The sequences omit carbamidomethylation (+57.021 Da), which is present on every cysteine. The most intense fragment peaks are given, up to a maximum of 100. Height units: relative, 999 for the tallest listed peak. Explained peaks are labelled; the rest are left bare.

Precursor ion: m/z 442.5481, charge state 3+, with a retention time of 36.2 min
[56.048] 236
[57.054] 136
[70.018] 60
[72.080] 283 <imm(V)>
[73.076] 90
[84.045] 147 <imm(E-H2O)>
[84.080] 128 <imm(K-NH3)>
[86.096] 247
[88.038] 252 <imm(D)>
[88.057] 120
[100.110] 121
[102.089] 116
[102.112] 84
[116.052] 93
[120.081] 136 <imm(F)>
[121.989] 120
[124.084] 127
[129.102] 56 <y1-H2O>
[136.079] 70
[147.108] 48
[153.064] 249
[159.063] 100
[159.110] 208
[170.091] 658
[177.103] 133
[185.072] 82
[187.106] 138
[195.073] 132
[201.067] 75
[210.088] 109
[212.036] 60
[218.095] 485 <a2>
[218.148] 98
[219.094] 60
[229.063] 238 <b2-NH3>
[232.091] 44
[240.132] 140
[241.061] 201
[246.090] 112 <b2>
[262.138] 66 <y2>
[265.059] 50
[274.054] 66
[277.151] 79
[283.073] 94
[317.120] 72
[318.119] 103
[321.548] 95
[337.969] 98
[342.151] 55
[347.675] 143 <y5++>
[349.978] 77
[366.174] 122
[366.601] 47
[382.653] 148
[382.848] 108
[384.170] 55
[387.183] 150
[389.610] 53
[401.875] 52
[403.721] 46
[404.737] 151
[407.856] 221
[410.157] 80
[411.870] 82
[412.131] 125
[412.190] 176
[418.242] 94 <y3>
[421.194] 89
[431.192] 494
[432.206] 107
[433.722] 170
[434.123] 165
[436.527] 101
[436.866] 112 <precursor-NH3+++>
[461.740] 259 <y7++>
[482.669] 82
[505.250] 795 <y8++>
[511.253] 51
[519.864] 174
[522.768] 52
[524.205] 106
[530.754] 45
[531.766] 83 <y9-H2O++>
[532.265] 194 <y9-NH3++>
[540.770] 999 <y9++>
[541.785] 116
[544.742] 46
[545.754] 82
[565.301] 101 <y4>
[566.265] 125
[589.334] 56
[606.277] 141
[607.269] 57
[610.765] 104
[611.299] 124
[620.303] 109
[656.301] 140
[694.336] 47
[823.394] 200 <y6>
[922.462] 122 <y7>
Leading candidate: NMASVEEFRDK
Posterior probability: 90%
Calculated mass: 1324.6082 Da
Precursor error: +10.8 ppm
Bond coverage: 8 of 10
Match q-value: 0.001
Species: Haloferax mediterranei
Measured neutral mass: 1324.622 Da
Cleavage: one end was not made by the enzyme

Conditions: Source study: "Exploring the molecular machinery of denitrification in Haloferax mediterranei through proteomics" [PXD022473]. Taxonomy: Haloferax mediterranei ATCC 33500. Digestion: trypsin. Fragmentation | CID.